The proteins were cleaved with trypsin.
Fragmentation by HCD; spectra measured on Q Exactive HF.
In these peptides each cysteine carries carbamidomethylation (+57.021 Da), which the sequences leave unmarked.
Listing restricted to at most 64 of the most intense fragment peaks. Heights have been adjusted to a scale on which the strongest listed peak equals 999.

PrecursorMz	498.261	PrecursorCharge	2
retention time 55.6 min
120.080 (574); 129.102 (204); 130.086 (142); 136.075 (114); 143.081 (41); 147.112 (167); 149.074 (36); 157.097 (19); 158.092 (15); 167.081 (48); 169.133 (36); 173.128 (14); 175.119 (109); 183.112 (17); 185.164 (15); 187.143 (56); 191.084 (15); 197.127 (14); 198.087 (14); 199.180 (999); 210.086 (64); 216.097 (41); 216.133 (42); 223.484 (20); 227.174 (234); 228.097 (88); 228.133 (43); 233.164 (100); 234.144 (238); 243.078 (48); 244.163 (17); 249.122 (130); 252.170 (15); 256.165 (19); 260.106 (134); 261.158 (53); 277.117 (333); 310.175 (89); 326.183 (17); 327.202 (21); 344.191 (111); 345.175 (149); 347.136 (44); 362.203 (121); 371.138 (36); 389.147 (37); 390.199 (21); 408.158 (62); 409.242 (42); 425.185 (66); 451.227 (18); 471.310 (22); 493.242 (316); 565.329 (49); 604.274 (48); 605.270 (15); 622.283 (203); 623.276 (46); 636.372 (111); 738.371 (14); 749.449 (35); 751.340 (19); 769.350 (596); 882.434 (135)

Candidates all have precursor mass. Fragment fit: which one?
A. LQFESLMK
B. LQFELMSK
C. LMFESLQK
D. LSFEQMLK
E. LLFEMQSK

LLFEMQSK, choice E.

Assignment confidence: 99%
Identified fragments: 120.080: immonium F, 129.102: y1-H2O, 130.086: y1-NH3, 147.112: y1, 198.087: int. QS-H2O, 199.180: a2, 216.097: int. QS, 216.133: y2-H2O, 227.174: b2, 233.164: int. LF-CO, 234.144: y2, 249.122: int. FE-CO, 260.106: int. MQ, 261.158: int. LF, 277.117: int. FE, 344.191: y3-H2O, 345.175: y3-NH3, 347.136: int. MQS, 362.203: y3, 371.138: int. EMQ-H2O, 389.147: int. EMQ, 390.199: int. LFE, 408.158: int. FEM, 493.242: y4, 604.274: y5-H2O, 622.283: y5, 751.340: y6-H2O, 769.350: y6, 882.434: y7